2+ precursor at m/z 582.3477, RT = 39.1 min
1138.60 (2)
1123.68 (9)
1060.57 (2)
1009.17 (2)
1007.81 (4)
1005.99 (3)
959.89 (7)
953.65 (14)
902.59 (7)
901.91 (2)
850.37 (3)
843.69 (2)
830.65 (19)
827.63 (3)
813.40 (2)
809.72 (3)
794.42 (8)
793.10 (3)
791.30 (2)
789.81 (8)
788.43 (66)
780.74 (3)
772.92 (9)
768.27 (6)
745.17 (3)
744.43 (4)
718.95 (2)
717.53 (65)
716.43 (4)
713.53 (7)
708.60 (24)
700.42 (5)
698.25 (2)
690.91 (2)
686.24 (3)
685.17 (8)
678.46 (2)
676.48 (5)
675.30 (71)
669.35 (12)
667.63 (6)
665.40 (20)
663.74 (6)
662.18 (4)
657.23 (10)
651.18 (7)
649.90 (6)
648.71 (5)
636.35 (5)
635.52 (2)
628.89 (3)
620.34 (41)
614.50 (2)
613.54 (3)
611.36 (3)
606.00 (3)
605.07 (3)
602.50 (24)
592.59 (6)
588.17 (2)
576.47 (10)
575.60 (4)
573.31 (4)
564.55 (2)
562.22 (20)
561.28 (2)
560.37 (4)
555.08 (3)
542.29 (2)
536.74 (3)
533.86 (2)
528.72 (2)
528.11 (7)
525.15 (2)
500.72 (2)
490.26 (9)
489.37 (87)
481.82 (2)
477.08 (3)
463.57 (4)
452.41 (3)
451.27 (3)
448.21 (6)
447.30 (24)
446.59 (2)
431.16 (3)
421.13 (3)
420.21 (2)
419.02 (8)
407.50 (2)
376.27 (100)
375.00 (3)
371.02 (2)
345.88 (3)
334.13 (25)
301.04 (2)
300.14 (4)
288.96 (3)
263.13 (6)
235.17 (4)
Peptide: DFAIDIIK[TMT6plex]
Confidence in the match: 99%
Could also be: none
Modifications: a TMT 6/10/11-plex tag on K8; Intensity explained: 57%; Bond coverage: 6 of 7; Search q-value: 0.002; From protein: Inorganic pyrophosphatase (PPA1, Q15181); Residues: 214-221; Organism: Homo sapiens
Peaks accounted for: y1 at 376.27, y2 at 489.37, y3 at 602.50, y4 at 717.53, y5 at 830.65, b2 at 263.13, b3 at 334.13, b4 at 447.30, b5 at 562.22, b6 at 675.30, b7 at 788.43, y4-NH3 at 700.42, b6-H2O at 657.23, a2 at 235.17, b4 13C at 448.21, y2 13C at 490.26, b6 13C at 676.48

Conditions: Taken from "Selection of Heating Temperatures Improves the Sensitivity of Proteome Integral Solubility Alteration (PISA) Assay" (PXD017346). The sample was prepared from Homo sapiens. The sample: material: cell line lysate. enzyme=trypsin. Instrument: Orbitrap Fusion (fragmentation by CID). Fragments were measured at unit resolution, so match them within 0.5 m/z.